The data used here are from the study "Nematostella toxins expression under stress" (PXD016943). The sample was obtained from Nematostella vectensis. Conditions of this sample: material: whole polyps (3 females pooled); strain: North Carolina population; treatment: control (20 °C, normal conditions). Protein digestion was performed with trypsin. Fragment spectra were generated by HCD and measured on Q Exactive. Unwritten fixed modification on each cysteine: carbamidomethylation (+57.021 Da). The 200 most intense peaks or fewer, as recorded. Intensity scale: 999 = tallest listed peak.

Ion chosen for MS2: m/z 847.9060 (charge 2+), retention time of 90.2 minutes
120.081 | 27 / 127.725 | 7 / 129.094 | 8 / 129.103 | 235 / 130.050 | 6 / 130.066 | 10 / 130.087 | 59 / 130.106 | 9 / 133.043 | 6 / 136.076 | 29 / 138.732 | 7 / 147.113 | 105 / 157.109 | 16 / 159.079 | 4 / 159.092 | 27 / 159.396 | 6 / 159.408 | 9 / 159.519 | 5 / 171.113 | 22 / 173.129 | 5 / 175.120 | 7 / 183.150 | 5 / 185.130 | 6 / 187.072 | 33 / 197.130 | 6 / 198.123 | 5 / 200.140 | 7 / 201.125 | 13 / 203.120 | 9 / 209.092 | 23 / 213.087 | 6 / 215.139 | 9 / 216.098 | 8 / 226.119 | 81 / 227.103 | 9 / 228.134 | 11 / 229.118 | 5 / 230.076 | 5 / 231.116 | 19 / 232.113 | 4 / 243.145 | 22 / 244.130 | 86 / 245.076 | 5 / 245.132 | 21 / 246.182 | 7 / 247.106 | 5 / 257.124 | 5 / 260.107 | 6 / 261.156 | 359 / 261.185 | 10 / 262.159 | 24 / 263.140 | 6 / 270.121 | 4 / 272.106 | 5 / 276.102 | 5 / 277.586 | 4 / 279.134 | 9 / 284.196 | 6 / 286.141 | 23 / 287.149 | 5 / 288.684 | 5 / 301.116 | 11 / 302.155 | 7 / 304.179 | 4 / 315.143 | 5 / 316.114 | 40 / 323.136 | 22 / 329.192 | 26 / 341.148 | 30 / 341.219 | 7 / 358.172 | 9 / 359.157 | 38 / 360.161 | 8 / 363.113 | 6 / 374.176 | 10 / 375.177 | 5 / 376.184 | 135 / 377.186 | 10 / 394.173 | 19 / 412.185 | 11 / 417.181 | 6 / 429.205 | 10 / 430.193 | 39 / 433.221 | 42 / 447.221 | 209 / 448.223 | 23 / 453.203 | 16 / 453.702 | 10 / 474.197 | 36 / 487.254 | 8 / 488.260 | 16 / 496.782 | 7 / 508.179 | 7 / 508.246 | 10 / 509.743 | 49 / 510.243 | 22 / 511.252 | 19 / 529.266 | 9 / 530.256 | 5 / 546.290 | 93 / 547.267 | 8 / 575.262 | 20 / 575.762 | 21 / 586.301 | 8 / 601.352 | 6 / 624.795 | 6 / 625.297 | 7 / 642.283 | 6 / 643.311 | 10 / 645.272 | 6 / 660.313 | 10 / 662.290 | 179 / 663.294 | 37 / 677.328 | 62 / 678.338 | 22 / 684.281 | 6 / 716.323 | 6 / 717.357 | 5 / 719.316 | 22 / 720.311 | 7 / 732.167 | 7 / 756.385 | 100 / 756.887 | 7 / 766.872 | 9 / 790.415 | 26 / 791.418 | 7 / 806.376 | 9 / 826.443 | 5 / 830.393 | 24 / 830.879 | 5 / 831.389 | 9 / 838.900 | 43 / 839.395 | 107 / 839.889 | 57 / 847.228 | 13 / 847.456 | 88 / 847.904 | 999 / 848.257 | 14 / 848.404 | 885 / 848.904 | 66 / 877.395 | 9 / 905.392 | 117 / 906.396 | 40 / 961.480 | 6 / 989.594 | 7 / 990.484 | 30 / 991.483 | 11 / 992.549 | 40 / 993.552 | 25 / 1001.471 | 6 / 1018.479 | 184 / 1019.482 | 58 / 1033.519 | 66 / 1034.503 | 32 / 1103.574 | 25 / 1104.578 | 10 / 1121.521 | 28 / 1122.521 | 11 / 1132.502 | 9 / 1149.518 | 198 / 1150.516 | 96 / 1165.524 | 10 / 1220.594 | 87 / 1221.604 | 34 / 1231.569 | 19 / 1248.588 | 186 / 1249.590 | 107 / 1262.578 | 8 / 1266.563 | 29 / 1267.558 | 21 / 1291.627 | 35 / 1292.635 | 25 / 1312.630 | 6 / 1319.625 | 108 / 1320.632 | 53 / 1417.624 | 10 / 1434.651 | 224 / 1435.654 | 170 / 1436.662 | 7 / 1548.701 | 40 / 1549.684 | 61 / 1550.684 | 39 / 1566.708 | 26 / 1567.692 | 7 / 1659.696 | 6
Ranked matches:
* RFENDGWLMVADNK - near certain
Mods: none | Molecular formula: C74H111N21O23S | Calculated mass: 1693.7882 Da | Precursor error: +5.4 ppm | Matched intensity: 82% | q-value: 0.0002 | Source protein: Uncharacterized protein (NEMVEDRAFT_v1g243058, A7S5T2) | Organism: Nematostella vectensis | Neutral mass: 1693.797 Da | Order not fixed by the main ion series: R1-F2
Explained peaks:
120.081	Imm-F
129.103	y1-H2O
130.087	y1-NH3
147.113	y1
159.092	Imm-W
171.113	internal VA
187.072	internal AD
203.120	internal MV-CO
230.076	internal ND
231.116	internal MV
243.145	y2-H2O
244.130	y2-NH3
245.132	internal LM
261.156	y2
262.159	y2 M+1
286.141	internal VAD
287.149	b2-NH3
301.116	internal ADN
302.155	internal MVA
304.179	b2
358.172	y3-H2O
359.157	y3-NH3
360.161	y3-NH3 M+1
376.184	y3
377.186	y3 M+1
417.181	internal MVAD
430.193	y4-NH3
433.221	b3
447.221	y4
448.223	y4 M+1
453.203	b7(2+)
453.702	b7(2+) M+1
509.743	b8(2+)
510.243	b8(2+) M+1
529.266	y5-NH3
546.290	y5
547.267	b4
575.262	b9(2+)
575.762	b9(2+) M+1
624.795	b10(2+)
625.297	b10(2+) M+1
660.313	b11(2+)
662.290	b5
663.294	b5 M+1
677.328	y6
678.338	y6 M+1
719.316	b6
790.415	y7
791.418	y7 M+1
838.900	prec-H2O(2+)
839.395	prec-NH3(2+)
839.889	prec-NH3(2+) M+1
847.904	prec(2+)
848.404	prec(2+) M+1
848.904	prec(2+) M+2
877.395	a7
905.392	b7
906.396	b7 M+1
990.484	a8
991.483	a8 M+1
1018.479	b8
1019.482	b8 M+1
1033.519	y9
1121.521	a9
1122.521	a9 M+1
1132.502	b9-NH3
1149.518	b9
1150.516	b9 M+1
1220.594	a10
1221.604	a10 M+1
1231.569	b10-NH3
1248.588	b10
1249.590	b10 M+1
1262.578	y11
1291.627	a11
1292.635	a11 M+1
1319.625	b11
1320.632	b11 M+1
1417.624	b12-NH3
1434.651	b12
1435.654	b12 M+1
1436.662	b12 M+2
1548.701	b13